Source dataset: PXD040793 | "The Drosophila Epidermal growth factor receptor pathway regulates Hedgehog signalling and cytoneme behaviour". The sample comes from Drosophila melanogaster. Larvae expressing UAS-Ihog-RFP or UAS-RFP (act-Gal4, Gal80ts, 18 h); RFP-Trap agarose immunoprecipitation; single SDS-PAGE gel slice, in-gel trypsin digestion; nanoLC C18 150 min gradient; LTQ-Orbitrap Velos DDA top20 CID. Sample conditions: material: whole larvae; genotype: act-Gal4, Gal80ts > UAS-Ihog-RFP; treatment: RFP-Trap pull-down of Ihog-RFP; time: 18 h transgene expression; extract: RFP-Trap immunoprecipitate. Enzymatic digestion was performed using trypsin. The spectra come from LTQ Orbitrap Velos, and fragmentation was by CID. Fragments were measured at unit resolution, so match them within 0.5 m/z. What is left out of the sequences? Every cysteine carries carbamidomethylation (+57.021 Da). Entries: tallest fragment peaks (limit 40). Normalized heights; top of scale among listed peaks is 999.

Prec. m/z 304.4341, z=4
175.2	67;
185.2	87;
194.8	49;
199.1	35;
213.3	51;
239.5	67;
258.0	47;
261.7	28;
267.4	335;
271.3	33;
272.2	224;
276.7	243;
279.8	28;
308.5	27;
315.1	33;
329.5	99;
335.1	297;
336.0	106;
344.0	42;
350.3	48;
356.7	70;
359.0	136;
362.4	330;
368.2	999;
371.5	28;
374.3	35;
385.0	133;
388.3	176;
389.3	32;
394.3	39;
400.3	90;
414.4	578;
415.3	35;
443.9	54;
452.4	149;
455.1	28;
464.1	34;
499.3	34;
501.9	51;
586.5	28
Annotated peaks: y1 +R (175.2) | y3 +VN (388.3) | y7²⁺ (452.4) | y8²⁺ +V (501.9) | y8³⁺ (335.1) | y9³⁺ +V (368.2) | b2 +LV (213.3) | b5 +VHH (586.5) | b6²⁺ +I (350.3) | b7²⁺ +Q (414.4) | b7³⁺ (276.7) | y2-NH3 (272.2) | a2 (185.2) | y3+i (389.3)
Proposed peptides: {"LVVHHIQVNR": "very strong, 99%"}
Modified residues: none
Precursor mass error: +2.4 ppm
From protein: Large ribosomal subunit protein uL22 (RpL17, Q9W3W8)
Protein positions: 112-121
Taxon: Drosophila melanogaster
Residues the ladder does not order: V8-N9